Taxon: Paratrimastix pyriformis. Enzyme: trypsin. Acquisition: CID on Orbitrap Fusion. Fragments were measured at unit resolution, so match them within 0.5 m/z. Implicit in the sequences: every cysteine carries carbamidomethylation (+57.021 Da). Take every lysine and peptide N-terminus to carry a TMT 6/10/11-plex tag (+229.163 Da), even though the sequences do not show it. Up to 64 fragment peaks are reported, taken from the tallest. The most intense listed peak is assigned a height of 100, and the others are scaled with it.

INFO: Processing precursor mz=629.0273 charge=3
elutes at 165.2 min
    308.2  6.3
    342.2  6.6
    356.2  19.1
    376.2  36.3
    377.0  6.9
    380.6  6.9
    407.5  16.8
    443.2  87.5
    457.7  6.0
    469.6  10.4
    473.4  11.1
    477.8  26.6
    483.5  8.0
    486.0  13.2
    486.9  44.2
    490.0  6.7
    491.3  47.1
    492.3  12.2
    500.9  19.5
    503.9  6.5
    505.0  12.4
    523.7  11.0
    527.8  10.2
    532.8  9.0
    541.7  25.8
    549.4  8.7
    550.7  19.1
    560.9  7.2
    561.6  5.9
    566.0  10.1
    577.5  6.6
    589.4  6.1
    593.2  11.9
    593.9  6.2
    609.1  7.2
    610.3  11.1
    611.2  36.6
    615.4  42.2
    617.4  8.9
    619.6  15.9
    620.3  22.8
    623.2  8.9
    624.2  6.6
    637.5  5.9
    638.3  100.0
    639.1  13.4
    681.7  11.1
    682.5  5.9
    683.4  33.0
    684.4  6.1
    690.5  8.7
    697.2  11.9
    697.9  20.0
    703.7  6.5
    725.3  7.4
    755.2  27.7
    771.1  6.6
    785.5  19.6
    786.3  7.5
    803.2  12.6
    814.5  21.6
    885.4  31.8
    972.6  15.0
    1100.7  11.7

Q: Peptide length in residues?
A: Number of residues: 12.

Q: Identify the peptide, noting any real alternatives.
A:
1) LVLQMASQFFDK (very high)

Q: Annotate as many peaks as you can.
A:
376.2 y_1
443.2 b_6 2+
477.8 b_7-H2O 2+
486.9 b_7 2+
491.3 y_2
492.3 y_2 isotope
500.9 y_6 2+
541.7 b_8-H2O 2+
550.7 b_8 2+
615.4 b_9-H2O 2+
620.3 y_3-H2O
623.2 parent-H2O 3+
638.3 y_3
639.1 y_3 isotope
683.4 b_4
684.4 b_4 isotope
697.9 b_10 2+
755.2 b_11 2+
785.5 y_4
814.5 b_5
885.4 b_6
972.6 b_7
1100.7 b_8

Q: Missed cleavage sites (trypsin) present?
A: It has none.

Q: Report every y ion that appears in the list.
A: y1, y2, y3, y4 and y6.

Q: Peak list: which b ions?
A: b4, b5, b6, b7, b8, b10 and b11.

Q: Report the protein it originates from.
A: V-type proton ATPase subunit a (PAPYR_10425, A0ABQ8U8U1), residues 133 to 144.